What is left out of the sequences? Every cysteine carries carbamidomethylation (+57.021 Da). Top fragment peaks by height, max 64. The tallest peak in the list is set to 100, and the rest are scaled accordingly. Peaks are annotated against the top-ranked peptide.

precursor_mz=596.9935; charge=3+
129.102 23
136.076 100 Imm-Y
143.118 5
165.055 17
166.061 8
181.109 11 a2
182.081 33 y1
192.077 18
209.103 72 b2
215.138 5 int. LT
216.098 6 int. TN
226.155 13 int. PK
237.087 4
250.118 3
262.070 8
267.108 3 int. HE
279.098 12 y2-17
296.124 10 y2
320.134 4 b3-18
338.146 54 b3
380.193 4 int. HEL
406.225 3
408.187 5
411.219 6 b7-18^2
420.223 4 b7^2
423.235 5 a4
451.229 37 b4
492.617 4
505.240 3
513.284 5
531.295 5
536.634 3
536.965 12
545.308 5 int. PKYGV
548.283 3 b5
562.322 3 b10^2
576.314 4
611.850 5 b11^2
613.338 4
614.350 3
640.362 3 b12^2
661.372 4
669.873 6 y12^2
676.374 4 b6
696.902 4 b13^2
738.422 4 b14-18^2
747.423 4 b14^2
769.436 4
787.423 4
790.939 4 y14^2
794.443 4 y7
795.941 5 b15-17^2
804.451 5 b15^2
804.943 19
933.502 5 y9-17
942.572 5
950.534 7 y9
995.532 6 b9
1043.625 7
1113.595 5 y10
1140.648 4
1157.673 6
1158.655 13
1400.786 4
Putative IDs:
- AHELPKYGVKVGLTNY (0.99)
Formula: C83H129N21O23
Monoisotopic mass: 1787.9570 Da
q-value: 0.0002
Taxon: Homo sapiens
Observed mass: 1787.959 Da
Stretches of unproven order: A1-H2, G8-V9

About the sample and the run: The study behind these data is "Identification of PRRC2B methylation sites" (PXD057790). Species sampled: Homo sapiens. Anti-HA immunoprecipitation from HEK 293T cells; S-trap digestion with chymotrypsin, reduction and alkylation, Oasis HLB cleanup; nanoAcquity nanoLC on Q Exactive Plus, DDA Top10; Proteome Discoverer search for arginine methylation. The sample: strain: HEK 293T; extract: chymotrypsin digest. The digest was prepared with chymotrypsin. Peptides were fragmented with HCD.